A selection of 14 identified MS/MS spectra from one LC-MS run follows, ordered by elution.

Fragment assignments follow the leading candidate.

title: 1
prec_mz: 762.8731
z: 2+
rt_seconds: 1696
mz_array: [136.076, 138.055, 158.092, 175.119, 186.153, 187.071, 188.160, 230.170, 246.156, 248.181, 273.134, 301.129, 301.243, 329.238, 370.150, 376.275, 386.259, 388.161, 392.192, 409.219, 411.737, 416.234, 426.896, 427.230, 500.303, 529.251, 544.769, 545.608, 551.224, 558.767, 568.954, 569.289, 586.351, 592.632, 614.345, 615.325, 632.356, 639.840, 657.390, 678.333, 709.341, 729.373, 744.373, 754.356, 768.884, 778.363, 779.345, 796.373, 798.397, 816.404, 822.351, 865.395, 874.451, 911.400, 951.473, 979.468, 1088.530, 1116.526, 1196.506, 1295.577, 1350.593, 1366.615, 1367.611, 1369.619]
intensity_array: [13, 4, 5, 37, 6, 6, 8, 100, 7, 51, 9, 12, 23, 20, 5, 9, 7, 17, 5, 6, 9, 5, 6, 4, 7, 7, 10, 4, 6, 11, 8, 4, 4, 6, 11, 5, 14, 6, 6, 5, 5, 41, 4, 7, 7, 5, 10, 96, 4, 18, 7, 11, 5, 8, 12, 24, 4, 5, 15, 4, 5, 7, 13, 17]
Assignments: 136.076 imm. Y, 158.092 y1-NH3, 175.119 y1, 230.170 intact tag, 246.156 y2, 273.134 int. YH-CO, 301.129 int. YH, 301.243 a1, 329.238 b1, 370.150 int. SYH-H2O, 386.259 b2, 388.161 int. SYH, 392.192 y3-NH3, 409.219 y3, 500.303 b3, 529.251 y4-NH3, 551.224 int. SYHY, 558.767 b8++, 586.351 a4, 614.345 b4, 709.341 y5, 729.373 b5, 754.356 precursor-NH3++, 778.363 y6-H2O, 779.345 y6-NH3, 796.373 y6, 798.397 b6-H2O, 816.404 b6, 911.400 y7, 951.473 a7, 979.468 b7, 1088.530 a8, 1116.526 b8, 1196.506 y10
Putative peptide: (tmt)-VGNNDSYHYAR
P(correct): 99%
Intensity explained: 69%; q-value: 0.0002

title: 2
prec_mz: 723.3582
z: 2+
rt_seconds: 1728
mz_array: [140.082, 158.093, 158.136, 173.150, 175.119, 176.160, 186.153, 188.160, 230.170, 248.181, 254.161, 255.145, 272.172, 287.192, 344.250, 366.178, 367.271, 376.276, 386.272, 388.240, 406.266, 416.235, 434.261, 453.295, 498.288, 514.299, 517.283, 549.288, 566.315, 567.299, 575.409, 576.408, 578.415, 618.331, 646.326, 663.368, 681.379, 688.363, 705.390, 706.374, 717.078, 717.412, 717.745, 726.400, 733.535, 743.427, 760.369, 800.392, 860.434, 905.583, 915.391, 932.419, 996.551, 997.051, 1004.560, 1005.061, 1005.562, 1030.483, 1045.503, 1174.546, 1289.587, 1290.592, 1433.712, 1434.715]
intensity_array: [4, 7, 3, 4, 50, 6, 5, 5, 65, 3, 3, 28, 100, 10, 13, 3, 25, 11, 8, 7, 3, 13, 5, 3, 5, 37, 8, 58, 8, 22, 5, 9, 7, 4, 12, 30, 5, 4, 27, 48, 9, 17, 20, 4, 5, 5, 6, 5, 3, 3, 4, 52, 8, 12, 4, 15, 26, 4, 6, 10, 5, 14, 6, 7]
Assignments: 158.093 y1-NH3, 175.119 y1, 230.170 intact tag, 254.161 y2-H2O, 255.145 y2-NH3, 272.172 y2, 287.192 b1, 388.240 a2, 416.235 b2, 514.299 y4, 517.283 b3, 618.331 a4, 646.326 b4, 760.369 b5, 800.392 y7, 915.391 b7-NH3, 932.419 b7, 1030.483 y9, 1045.503 b8, 1174.546 b9
Putative peptide: (tmt)-GETENGDIEPR
P(correct): 99%
Intensity explained: 46%; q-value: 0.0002; From protein: Stretchin-Mlck, isoform R (Strn-Mlck, A1ZA73)

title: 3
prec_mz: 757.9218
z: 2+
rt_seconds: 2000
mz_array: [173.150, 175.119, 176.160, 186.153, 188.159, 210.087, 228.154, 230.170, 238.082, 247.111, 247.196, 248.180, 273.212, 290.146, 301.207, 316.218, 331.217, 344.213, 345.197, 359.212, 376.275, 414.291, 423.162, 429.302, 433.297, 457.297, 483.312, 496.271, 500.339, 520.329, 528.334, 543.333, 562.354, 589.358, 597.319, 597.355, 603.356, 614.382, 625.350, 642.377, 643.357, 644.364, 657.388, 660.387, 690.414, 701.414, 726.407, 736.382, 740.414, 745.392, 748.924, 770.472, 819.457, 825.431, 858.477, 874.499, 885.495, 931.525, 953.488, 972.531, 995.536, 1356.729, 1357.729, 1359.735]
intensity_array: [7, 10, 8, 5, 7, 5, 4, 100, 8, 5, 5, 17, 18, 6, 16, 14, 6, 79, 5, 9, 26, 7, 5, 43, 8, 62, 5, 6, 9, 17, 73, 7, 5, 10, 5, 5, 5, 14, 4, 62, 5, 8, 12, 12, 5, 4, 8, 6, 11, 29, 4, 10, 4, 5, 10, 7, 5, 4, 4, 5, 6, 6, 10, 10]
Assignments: 230.170 intact tag, 331.217 a1, 359.212 b1, 376.275 y1, 496.271 b2, 562.354 y2, 597.319 b3, 690.414 y3, 819.457 y4, 825.431 b5, 953.488 b6
Putative peptide: (tmt)-EHTVEQWK(tmt)
P(correct): 90%
Intensity explained: 19%; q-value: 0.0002; From protein: Stress-activated protein kinase JNK (bsk, P92208)

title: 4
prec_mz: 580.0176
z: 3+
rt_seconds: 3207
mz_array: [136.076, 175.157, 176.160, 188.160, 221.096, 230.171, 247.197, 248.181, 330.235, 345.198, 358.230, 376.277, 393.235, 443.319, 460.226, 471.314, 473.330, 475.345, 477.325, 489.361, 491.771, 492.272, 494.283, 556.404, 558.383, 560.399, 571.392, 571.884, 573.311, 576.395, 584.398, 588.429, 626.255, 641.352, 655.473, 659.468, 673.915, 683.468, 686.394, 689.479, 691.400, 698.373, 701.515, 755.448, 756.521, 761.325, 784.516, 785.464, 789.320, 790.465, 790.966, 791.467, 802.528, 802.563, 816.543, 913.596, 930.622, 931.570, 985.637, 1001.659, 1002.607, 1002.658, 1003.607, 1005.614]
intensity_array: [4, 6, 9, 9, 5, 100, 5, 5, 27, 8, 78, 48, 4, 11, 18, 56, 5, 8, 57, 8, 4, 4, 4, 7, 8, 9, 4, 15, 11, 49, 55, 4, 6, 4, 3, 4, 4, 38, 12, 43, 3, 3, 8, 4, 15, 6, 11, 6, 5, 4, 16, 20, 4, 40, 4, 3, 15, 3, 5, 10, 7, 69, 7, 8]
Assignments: 136.076 imm. Y, 230.171 intact tag, 330.235 y4++, 376.277 y1, 393.235 b1, 489.361 y2, 491.771 b6++, 492.272 b6++ isotope, 494.283 b2, 560.399 y3, 641.352 b3, 659.468 y4, 698.373 b4, 756.521 y5
Putative peptide: (tmt)-YTFGQRPVALK(tmt)
P(correct): 90%
Intensity explained: 23%; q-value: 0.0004

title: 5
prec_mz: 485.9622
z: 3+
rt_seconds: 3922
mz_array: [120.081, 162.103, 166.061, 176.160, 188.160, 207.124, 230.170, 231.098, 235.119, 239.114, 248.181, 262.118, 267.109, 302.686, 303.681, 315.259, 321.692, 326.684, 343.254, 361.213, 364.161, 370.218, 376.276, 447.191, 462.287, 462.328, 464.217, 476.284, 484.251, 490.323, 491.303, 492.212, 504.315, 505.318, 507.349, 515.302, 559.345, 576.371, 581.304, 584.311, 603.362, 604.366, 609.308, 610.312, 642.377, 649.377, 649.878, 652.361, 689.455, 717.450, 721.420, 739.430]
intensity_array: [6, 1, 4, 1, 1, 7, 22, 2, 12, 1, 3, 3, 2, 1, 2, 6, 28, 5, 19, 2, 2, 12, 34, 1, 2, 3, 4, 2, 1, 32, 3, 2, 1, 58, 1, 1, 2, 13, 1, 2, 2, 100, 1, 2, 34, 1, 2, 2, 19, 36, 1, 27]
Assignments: 120.081 imm. F, 207.124 int. PH-CO, 230.170 intact tag, 235.119 int. PH, 239.114 int. HE-CO, 262.118 int. FN, 267.109 int. HE, 315.259 a1, 321.692 y3++, 343.254 b1, 361.213 y4-H2O++, 364.161 int. PHE, 370.218 y4++, 376.276 y1, 462.328 a2, 476.284 b6++, 490.323 b2, 505.318 y2, 576.371 a3, 604.366 b3, 642.377 y3, 689.455 a4, 717.450 b4, 721.420 y4-H2O, 739.430 y4
Putative peptide: (tmt)-LFNLPHEK(tmt)
P(correct): 99%
Intensity explained: 90%; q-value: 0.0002

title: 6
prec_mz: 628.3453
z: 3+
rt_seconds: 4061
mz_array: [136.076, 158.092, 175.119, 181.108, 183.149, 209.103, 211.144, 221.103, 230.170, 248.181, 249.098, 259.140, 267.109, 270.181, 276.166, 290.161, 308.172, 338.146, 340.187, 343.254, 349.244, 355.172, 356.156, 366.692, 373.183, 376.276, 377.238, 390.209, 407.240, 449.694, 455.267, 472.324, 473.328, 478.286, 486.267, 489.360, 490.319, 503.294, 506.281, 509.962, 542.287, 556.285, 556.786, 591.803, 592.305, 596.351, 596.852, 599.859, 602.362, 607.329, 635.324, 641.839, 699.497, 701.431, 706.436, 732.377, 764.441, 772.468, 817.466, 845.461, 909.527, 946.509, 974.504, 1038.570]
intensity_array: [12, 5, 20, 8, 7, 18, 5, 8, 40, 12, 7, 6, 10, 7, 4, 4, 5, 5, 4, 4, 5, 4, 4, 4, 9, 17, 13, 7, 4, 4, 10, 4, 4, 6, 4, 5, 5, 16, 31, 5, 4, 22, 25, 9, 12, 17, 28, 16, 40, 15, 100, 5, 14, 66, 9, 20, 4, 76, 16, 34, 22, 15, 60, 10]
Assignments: 158.092 y1-NH3, 175.119 y1, 181.108 int. HA-CO, 183.149 int. PL-CO, 209.103 int. HA, 211.144 int. PL, 230.170 intact tag, 249.098 int. EH-H2O, 259.140 y2-NH3, 267.109 int. EH, 270.181 int. AVV, 276.166 y2, 308.172 int. HAV, 338.146 int. EHA, 340.187 int. EPL, 349.244 a1, 373.183 y3-NH3, 377.238 b1, 390.209 y3, 407.240 int. HAVV, 455.267 y8++, 478.286 a2, 486.267 y4-NH3, 503.294 y4, 506.281 b2, 556.285 b7++, 556.786 b7++ isotope, 591.803 b8++, 592.305 b8++ isotope, 602.362 y5, 607.329 a3, 635.324 b3, 701.431 y6, 732.377 b4, 772.468 y7, 817.466 a5, 845.461 b5, 909.527 y8, 946.509 a6, 974.504 b6, 1038.570 y9
Putative peptide: (tmt)-FEEPLEHAVVINTR
P(correct): 99%
Intensity explained: 80%; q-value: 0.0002; From protein: Fatty acyl-CoA reductase (anon-WO0140519.58, Q9VG86)

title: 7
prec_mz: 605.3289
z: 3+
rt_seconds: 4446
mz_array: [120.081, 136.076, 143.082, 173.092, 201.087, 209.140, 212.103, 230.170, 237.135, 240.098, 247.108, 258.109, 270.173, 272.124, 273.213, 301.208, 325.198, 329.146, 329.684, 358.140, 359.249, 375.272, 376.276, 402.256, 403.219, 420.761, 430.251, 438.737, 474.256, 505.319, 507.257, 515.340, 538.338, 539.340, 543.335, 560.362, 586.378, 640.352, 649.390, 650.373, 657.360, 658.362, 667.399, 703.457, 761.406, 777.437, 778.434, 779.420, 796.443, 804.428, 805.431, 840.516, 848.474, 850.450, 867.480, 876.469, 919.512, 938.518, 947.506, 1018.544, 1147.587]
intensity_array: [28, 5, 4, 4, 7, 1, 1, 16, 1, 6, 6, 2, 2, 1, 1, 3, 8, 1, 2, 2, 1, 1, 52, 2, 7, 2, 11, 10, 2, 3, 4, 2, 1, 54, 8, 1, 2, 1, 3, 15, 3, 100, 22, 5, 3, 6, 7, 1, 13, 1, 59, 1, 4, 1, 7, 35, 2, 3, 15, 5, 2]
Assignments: 120.081 imm. F, 136.076 imm. Y, 143.082 int. AA, 173.092 int. AE-CO, 201.087 int. AE, 230.170 intact tag, 240.098 int. EQ-H2O, 258.109 int. EQ, 270.173 y2++, 272.124 int. AAE, 273.213 a1, 301.208 b1, 329.146 int. AEQ, 359.249 y1-NH3, 376.276 y1, 402.256 a2, 430.251 b2, 515.340 a3, 539.340 y2, 543.335 b3, 640.352 b4-H2O, 649.390 y3-H2O, 650.373 y3-NH3, 658.362 b4, 667.399 y3, 777.437 a5, 778.434 y4-H2O, 779.420 y4-NH3, 796.443 y4, 805.431 b5, 848.474 a6, 850.450 y5-NH3, 867.480 y5, 876.469 b6, 919.512 a7, 938.518 y6, 947.506 b7, 1018.544 b8, 1147.587 b9
Putative peptide: (tmt)-AELDFAAAEQYK(tmt)
P(correct): 99%
Intensity explained: 88%; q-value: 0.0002; From protein: protein-serine/threonine phosphatase (PpD3, Q9VH81)

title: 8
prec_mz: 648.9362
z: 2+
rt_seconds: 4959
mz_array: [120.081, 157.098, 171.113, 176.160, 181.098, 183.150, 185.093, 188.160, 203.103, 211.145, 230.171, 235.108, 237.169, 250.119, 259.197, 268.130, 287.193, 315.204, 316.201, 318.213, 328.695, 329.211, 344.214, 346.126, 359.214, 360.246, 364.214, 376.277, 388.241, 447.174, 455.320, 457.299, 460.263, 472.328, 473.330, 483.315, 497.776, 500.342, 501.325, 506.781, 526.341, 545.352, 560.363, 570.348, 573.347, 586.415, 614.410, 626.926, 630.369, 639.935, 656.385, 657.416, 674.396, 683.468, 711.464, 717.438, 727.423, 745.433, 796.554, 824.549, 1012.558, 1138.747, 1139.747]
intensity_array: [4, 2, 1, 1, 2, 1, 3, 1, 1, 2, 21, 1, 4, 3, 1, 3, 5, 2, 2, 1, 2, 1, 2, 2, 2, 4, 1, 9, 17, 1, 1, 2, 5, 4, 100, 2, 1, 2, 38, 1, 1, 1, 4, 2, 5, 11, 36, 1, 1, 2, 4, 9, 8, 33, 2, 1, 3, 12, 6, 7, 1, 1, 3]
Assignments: 183.150 int. IP-CO, 211.145 int. IP, 230.171 intact tag, 259.197 a1, 287.193 b1, 360.246 a2, 376.277 y1, 388.241 b2, 455.320 y6++, 473.330 y2, 483.315 b3-H2O, 501.325 b3, 586.415 y3, 614.410 b4, 639.935 precursor-H2O++, 683.468 y4, 711.464 b5, 796.554 y5, 824.549 b6
Putative peptide: (tmt)-GTIIPLPK(tmt)
P(correct): 99%
Intensity explained: 72%; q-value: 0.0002; From protein: Phosphoenolpyruvate carboxykinase [GTP] (Pepck2, Q7JXB5)

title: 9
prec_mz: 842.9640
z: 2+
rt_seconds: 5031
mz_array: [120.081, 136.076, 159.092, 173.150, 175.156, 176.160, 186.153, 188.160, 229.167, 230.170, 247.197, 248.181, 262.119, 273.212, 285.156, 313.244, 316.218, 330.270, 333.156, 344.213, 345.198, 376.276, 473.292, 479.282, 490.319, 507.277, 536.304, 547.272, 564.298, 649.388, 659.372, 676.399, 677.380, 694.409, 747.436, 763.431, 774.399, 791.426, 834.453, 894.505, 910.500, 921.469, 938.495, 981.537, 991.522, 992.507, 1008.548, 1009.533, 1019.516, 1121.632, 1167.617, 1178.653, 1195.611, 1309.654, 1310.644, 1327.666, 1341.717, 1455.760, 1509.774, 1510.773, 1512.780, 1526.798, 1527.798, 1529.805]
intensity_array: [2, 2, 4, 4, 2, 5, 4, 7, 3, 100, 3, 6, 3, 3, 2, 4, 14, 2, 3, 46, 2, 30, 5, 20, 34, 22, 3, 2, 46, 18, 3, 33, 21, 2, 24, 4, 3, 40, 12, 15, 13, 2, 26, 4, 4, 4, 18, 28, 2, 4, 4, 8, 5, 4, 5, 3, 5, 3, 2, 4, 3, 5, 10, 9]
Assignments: 120.081 imm. F, 136.076 imm. Y, 159.092 imm. W, 230.170 intact tag, 262.119 int. NF, 285.156 int. GIN, 316.218 a1, 333.156 int. NFA, 344.213 b1, 376.276 y1, 473.292 y2-NH3, 479.282 a2, 490.319 y2, 507.277 b2, 536.304 a3, 547.272 b3-NH3, 564.298 b3, 649.388 a4, 659.372 b4-H2O, 676.399 y3, 677.380 b4, 747.436 y4, 763.431 a5, 774.399 b5-NH3, 791.426 b5, 834.453 precursor-NH3++, 894.505 y5, 910.500 a6, 921.469 b6-NH3, 938.495 b6, 981.537 a7, 991.522 b7-H2O, 992.507 b7-NH3, 1008.548 y6, 1009.533 b7, 1121.632 y7, 1167.617 a8, 1178.653 y8, 1195.611 b8, 1309.654 b9, 1341.717 y9
Putative peptide: (tmt)-NYGINFAWNK(tmt)
P(correct): 99%
Intensity explained: 87%; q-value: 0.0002; From protein: NADH dehydrogenase [ubiquinone] iron-sulfur protein 4, mitochondrial (ND-18, Q9VWI0)

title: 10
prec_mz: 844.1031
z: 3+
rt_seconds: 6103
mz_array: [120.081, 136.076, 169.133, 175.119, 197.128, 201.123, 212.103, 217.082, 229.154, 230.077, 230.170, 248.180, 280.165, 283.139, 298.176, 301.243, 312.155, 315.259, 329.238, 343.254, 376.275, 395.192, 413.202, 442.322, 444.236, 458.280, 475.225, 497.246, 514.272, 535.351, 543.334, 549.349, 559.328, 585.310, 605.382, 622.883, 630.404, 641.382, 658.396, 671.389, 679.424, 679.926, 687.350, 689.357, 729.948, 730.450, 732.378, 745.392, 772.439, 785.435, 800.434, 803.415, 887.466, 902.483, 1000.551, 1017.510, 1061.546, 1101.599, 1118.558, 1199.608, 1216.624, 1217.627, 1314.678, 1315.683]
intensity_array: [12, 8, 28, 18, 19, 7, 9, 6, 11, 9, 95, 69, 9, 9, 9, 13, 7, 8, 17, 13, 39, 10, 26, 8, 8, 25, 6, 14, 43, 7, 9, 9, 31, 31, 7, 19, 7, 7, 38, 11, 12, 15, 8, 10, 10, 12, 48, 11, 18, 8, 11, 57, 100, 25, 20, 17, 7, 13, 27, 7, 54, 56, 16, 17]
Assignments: 120.081 imm. F, 169.133 int. PV-CO, 175.119 y1, 197.128 int. PV, 201.123 int. TV, 212.103 int. PN, 217.082 int. DT, 230.077 int. ND, 230.170 intact tag, 280.165 int. PVT-H2O, 283.139 int. APN, 298.176 int. PVT, 312.155 int. DPV, 315.259 a1, 343.254 b1, 413.202 int. TDPV, 458.280 b2, 497.246 y5-NH3, 514.272 y5, 559.328 b3, 585.310 y6, 630.404 a4, 658.396 b4, 732.378 y7, 772.439 b5, 803.415 y8, 887.466 b6, 902.483 y9, 1000.551 b7, 1017.510 y10, 1101.599 b8, 1118.558 y11, 1199.608 b9-NH3, 1216.624 b9, 1217.627 y12, 1314.678 y13, 1315.683 y13 isotope
Putative peptide: (tmt)-IDTVNDITDPVTDVAFAPNAGR
P(correct): 99%
Intensity explained: 72%; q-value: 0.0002; From protein: Nucleoporin seh1 (Nup44A, Q7K2X8)

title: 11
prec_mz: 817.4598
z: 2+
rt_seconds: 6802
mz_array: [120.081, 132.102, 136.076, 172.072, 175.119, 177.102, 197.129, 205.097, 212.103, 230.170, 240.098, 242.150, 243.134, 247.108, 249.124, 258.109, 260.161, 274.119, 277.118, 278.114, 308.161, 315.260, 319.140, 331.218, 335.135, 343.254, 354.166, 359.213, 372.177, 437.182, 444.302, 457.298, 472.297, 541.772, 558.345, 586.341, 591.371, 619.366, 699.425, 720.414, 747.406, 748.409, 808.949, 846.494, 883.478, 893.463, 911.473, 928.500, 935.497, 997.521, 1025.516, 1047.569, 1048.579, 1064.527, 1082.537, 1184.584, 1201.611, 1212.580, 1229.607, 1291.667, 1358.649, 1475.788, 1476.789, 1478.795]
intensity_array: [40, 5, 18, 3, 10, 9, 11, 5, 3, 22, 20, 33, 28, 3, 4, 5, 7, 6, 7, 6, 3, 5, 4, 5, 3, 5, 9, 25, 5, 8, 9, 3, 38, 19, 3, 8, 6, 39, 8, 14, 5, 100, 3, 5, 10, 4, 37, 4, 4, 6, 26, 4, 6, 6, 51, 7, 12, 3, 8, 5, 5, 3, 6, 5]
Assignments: 120.081 imm. F, 175.119 y1, 230.170 intact tag, 315.260 a1, 343.254 b1, 457.298 b2, 558.345 a3, 586.341 b3, 699.425 b4, 808.949 precursor-NH3++, 846.494 b5, 935.497 y8, 1047.569 b7, 1048.579 y9, 1291.667 y11
Putative peptide: (tmt)-LNELFNSLAVER
P(correct): 90%
Intensity explained: 16%; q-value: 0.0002; From protein: Protein EFR3 homolog cmp44E (stmA, Q8IGJ0)

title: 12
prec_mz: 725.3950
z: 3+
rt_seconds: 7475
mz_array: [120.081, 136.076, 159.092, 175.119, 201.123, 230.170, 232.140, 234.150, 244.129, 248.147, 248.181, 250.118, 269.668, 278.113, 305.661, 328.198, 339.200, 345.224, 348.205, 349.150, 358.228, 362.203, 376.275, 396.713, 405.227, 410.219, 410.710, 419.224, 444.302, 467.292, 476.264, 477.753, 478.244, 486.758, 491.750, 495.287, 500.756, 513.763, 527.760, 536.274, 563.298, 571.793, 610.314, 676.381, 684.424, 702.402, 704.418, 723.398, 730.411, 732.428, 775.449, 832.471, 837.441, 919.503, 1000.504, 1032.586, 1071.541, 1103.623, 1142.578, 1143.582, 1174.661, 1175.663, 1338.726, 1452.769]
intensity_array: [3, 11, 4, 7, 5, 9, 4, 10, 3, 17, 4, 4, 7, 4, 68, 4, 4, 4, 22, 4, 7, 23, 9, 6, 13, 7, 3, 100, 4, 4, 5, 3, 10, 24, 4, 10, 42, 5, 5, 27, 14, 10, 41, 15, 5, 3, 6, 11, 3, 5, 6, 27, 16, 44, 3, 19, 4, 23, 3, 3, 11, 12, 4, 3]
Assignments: 136.076 imm. Y, 175.119 y1, 201.123 int. LS, 230.170 intact tag, 232.140 y2, 244.129 int. SGV, 248.147 b3++, 250.118 int. NY-CO, 278.113 int. NY, 305.661 b4++, 328.198 y3-NH3, 345.224 y3, 349.150 int. NYA, 358.228 b2, 362.203 b5++, 410.219 b6-H2O++, 410.710 b6-NH3++, 419.224 b6++, 467.292 a3, 476.264 y4, 491.750 b7-H2O++, 495.287 b3, 500.756 b7++, 527.760 b8-NH3++, 536.274 b8++, 563.298 y5, 571.793 b9++, 610.314 b4, 676.381 y6, 723.398 b5, 775.449 y7, 832.471 y8, 837.441 b6, 919.503 y9, 1000.504 b7, 1032.586 y10, 1071.541 b8, 1103.623 y11, 1142.578 b9, 1143.582 b9 isotope, 1174.661 y12, 1175.663 y12 isotope
Putative peptide: (tmt)-AGHDINYAALSGVLSMLGR
P(correct): 90%
Intensity explained: 80%; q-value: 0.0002; From protein: Alpha-methylacyl-CoA racemase, isoform A (Amacr, Q9VIK0)

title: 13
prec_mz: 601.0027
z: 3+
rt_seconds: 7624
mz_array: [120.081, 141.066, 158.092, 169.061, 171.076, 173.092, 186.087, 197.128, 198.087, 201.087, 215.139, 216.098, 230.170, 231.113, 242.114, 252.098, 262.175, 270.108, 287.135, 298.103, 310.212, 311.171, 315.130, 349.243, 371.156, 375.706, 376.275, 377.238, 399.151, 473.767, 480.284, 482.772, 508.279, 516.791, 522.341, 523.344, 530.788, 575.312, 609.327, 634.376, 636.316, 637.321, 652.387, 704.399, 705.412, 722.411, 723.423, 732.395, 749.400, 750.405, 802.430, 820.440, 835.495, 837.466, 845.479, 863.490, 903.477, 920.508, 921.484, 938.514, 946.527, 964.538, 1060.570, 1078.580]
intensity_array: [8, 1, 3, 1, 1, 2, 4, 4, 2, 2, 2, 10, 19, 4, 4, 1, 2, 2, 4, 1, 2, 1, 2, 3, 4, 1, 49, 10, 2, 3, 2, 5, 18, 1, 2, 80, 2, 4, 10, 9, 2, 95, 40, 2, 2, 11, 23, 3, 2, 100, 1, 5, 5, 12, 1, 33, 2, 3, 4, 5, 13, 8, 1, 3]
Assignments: 120.081 imm. F, 158.092 int. NA-CO, 173.092 int. AE-CO, 186.087 int. NA, 197.128 int. LT-H2O, 198.087 int. TN-H2O, 201.087 int. AE, 215.139 int. LT, 216.098 int. TN, 230.170 intact tag, 262.175 y2++, 287.135 int. TNA, 315.130 int. NAE, 349.243 a1, 376.275 y1, 377.238 b1, 480.284 a2, 508.279 b2, 523.344 y2, 609.327 a3, 634.376 y3-H2O, 637.321 b3, 652.387 y3, 705.412 y4-H2O, 722.411 a4, 723.423 y4, 732.395 b4-H2O, 750.405 b4, 820.440 y5-NH3, 835.495 a5, 837.466 y5, 845.479 b5-H2O, 863.490 b5, 920.508 y6-H2O, 921.484 y6-NH3, 938.514 y6, 946.527 b6-H2O, 964.538 b6, 1060.570 b7-H2O, 1078.580 b7
Putative peptide: (tmt)-FMELLTNAEFK(tmt)
P(correct): 99%
Intensity explained: 92%; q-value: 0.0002; From protein: LanC-like protein 3 homolog (CG2061, Q9Y0Y7)

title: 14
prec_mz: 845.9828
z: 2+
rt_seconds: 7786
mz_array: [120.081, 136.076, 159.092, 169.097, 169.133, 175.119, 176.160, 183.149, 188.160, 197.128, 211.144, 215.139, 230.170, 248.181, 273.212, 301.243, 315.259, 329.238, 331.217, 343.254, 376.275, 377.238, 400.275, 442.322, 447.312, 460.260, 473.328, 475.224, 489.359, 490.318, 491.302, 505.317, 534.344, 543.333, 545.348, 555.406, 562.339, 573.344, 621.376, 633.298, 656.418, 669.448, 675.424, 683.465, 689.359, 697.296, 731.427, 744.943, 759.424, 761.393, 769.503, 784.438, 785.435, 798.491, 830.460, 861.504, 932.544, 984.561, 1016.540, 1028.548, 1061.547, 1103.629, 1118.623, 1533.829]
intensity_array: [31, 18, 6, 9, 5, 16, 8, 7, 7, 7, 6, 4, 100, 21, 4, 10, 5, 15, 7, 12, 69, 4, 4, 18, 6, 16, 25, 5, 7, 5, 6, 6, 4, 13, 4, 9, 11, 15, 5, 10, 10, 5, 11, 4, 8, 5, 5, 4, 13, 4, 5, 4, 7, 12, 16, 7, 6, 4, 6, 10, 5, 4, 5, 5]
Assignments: 159.092 imm. W, 230.170 intact tag, 331.217 b1, 376.275 y1, 460.260 b2, 491.302 y2, 545.348 a3, 562.339 y3, 573.344 b3, 675.424 y4, 731.427 a4, 759.424 b4, 830.460 b5, 861.504 y5, 932.544 y6, 1016.540 b6, 1118.623 y7
Putative peptide: (tmt)-TELWAWLADK(tmt)
P(correct): 99%
Intensity explained: 43%; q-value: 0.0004

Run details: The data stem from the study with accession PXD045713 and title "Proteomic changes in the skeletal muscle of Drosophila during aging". Sample source (organism): Drosophila melanogaster. Experimental condition: run type: fraction series; strain: w1118; material: thorax (skeletal muscle), male; mixed conditions: age 1 week and 8 weeks; fraction: 11. Digestion was done with trypsin. Instrument used: Orbitrap Fusion. Fragmentation used: HCD.